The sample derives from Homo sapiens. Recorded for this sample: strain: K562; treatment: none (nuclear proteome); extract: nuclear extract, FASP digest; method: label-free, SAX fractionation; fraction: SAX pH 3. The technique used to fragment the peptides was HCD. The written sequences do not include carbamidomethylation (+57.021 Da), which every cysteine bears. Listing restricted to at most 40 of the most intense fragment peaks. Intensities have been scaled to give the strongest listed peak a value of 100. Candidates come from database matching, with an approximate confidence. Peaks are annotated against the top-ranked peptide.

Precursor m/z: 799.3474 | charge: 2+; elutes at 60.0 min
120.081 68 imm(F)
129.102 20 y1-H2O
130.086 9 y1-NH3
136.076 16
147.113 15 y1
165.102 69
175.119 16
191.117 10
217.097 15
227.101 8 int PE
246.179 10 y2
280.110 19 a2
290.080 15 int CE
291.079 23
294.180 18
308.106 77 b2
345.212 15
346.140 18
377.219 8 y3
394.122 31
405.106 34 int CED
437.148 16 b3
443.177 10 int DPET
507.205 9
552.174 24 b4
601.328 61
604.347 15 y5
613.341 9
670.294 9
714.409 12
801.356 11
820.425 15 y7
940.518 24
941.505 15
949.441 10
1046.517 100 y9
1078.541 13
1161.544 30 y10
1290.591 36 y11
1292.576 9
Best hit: FCEDPETDNLMVK
Probability correct: 99%
Molecular formula: C67H104N16O25S2
Monoisotopic mass: 1596.6800 Da
Share of listed intensity explained: 56%